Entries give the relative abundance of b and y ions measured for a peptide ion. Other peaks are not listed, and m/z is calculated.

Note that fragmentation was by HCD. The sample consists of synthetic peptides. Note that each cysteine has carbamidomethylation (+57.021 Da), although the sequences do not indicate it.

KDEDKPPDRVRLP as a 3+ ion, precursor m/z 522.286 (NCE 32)
m_z 718.878; height 100; annotation y12++
m_z 539.330; height 78; annotation y9++
m_z 661.365; height 42; annotation y11++
m_z 475.283; height 28; annotation y8++
m_z 596.844; height 14; annotation y10++
m_z 488.199; height 11; annotation b4
m_z 320.716; height 11; annotation y5++
m_z 116.071; height 10; annotation y1
m_z 244.129; height 7; annotation b2
m_z 616.294; height 3; annotation b5
m_z 640.425; height 2; annotation y5
m_z 373.172; height 2; annotation b3
m_z 426.756; height 2; annotation y7++
m_z 229.155; height 2; annotation y2
m_z 484.324; height 1; annotation y4
m_z 725.394; height 1; annotation b12++
m_z 925.426; height 1; annotation b8

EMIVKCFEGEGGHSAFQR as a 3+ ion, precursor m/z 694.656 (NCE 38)
m_z 261.090; height 100; annotation b2
m_z 608.315; height 88; annotation y5
m_z 859.417; height 54; annotation y8
m_z 1045.481; height 52; annotation y10
m_z 175.119; height 42; annotation y1
m_z 521.283; height 26; annotation y4
m_z 374.174; height 23; annotation b3
m_z 1174.524; height 23; annotation y11
m_z 802.395; height 20; annotation y7
m_z 450.246; height 20; annotation y3
m_z 373.191; height 18; annotation y6++
m_z 1321.592; height 17; annotation y12
m_z 805.362; height 17; annotation y14++
m_z 745.374; height 16; annotation y6
m_z 741.315; height 13; annotation y13++
m_z 661.300; height 11; annotation y12++
m_z 303.178; height 11; annotation y2
m_z 430.212; height 10; annotation y8++
m_z 523.244; height 10; annotation y10++
m_z 988.460; height 10; annotation y9
m_z 1481.623; height 5; annotation y13
m_z 401.701; height 3; annotation y7++

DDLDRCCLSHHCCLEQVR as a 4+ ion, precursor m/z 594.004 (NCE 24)
m_z 714.985; height 100; annotation y16+++
m_z 677.291; height 68; annotation y15+++
m_z 663.296; height 31; annotation y10++
m_z 531.289; height 23; annotation y4
m_z 231.061; height 22; annotation b2
m_z 753.328; height 17; annotation y17+++
m_z 719.838; height 15; annotation y11++
m_z 577.215; height 15; annotation b13+++
m_z 638.948; height 14; annotation y14+++
m_z 551.250; height 14; annotation y8++
m_z 402.246; height 13; annotation y3
m_z 482.721; height 11; annotation y7++
m_z 657.924; height 11; annotation b15+++
m_z 705.288; height 10; annotation b11++
m_z 644.373; height 8; annotation y5
m_z 568.229; height 8; annotation b9++
m_z 619.779; height 7; annotation y9++
m_z 804.403; height 6; annotation y6
m_z 865.319; height 6; annotation b13++
m_z 175.119; height 6; annotation y1
m_z 614.909; height 5; annotation b14+++
m_z 468.171; height 4; annotation b7++
m_z 274.187; height 3; annotation y2
m_z 586.915; height 3; annotation y13+++
m_z 344.145; height 3; annotation b3
m_z 775.304; height 3; annotation b6
m_z 799.853; height 3; annotation y12++
m_z 636.758; height 3; annotation b10++
m_z 524.713; height 3; annotation b8++
m_z 879.868; height 2; annotation y13++
m_z 523.871; height 2; annotation b12+++

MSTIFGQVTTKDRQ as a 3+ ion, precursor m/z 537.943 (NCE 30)
m_z 590.309; height 100; annotation y10++
m_z 697.375; height 45; annotation y12++
m_z 740.891; height 42; annotation y13++
m_z 516.775; height 30; annotation y9++
m_z 646.852; height 28; annotation y11++
m_z 647.347; height 25; annotation y5
m_z 748.395; height 18; annotation y6
m_z 219.080; height 10; annotation b2
m_z 847.463; height 10; annotation y7
m_z 147.076; height 9; annotation y1
m_z 1032.543; height 8; annotation y9
m_z 1179.612; height 6; annotation y10
m_z 303.178; height 6; annotation y2
m_z 320.127; height 4; annotation b3
m_z 488.265; height 4; annotation y8++
m_z 418.204; height 4; annotation y3
m_z 733.377; height 4; annotation b13++
m_z 546.299; height 3; annotation y4
m_z 424.235; height 3; annotation y7++
m_z 975.522; height 2; annotation y8
m_z 374.701; height 2; annotation y6++
m_z 433.212; height 1; annotation b4

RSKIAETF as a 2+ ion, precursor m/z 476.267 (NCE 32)
m_z 685.399; height 100; annotation b6
m_z 267.134; height 83; annotation y2
m_z 166.086; height 64; annotation y1
m_z 393.727; height 53; annotation b7++
m_z 556.357; height 40; annotation b5
m_z 485.319; height 28; annotation b4
m_z 786.447; height 16; annotation b7
m_z 343.203; height 16; annotation b6++
m_z 372.235; height 16; annotation b3
m_z 278.682; height 6; annotation b5++
m_z 244.140; height 4; annotation b2
m_z 396.177; height 2; annotation y3
m_z 243.163; height 1; annotation b4++
m_z 795.425; height 1; annotation y7

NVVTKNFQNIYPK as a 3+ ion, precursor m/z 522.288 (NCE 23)
m_z 676.372; height 100; annotation y11++
m_z 626.838; height 22; annotation y10++
m_z 214.119; height 14; annotation b2
m_z 244.166; height 6; annotation y2
m_z 576.314; height 5; annotation y9++
m_z 634.356; height 3; annotation y5
m_z 407.229; height 3; annotation y3
m_z 313.187; height 3; annotation b3
m_z 1023.526; height 2; annotation y8
m_z 725.906; height 1; annotation y12++
m_z 147.113; height 1; annotation y1
m_z 762.414; height 1; annotation y6
m_z 520.313; height 1; annotation y4
m_z 909.483; height 1; annotation y7

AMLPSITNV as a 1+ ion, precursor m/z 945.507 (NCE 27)
m_z 630.346; height 100; annotation y6
m_z 613.338; height 20; annotation b6
m_z 743.430; height 18; annotation y7
m_z 500.254; height 9; annotation b5
m_z 714.385; height 9; annotation b7
m_z 828.428; height 7; annotation b8
m_z 316.169; height 6; annotation b3
m_z 203.085; height 4; annotation b2
m_z 333.177; height 4; annotation y3
m_z 446.261; height 2; annotation y4
m_z 413.222; height 2; annotation b4
m_z 232.129; height 2; annotation y2
m_z 533.293; height 1; annotation y5
m_z 874.470; height 1; annotation y8

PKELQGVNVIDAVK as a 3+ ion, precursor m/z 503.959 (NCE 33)
m_z 758.441; height 100; annotation y7
m_z 545.329; height 92; annotation y5
m_z 432.245; height 51; annotation y4
m_z 147.113; height 48; annotation y1
m_z 644.398; height 36; annotation y6
m_z 653.362; height 31; annotation b6
m_z 317.218; height 25; annotation y3
m_z 226.155; height 20; annotation b2
m_z 866.473; height 19; annotation b8
m_z 433.740; height 17; annotation b8++
m_z 752.430; height 16; annotation b7
m_z 914.531; height 15; annotation y9
m_z 596.340; height 14; annotation b5
m_z 246.181; height 10; annotation y2
m_z 355.198; height 9; annotation b3
m_z 468.282; height 8; annotation b4
m_z 483.274; height 8; annotation b9++
m_z 159.113; height 7; annotation y3++
m_z 376.719; height 7; annotation b7++

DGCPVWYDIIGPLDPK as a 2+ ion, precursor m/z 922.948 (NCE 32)
m_z 244.166; height 100; annotation y2
m_z 626.351; height 73; annotation y6
m_z 1316.688; height 50; annotation y11
m_z 333.086; height 49; annotation b3
m_z 1130.609; height 47; annotation y10
m_z 529.208; height 29; annotation b5
m_z 569.329; height 29; annotation y5
m_z 967.546; height 29; annotation y9
m_z 739.435; height 26; annotation y7
m_z 852.519; height 18; annotation y8
m_z 715.287; height 17; annotation b6
m_z 1512.810; height 16; annotation y13
m_z 430.139; height 15; annotation b4
m_z 359.193; height 10; annotation y3
m_z 878.350; height 8; annotation b7
m_z 147.113; height 8; annotation y1
m_z 1415.757; height 7; annotation y12
m_z 756.909; height 4; annotation y13++
m_z 173.056; height 4; annotation b2
m_z 1106.461; height 3; annotation b9
m_z 993.377; height 3; annotation b8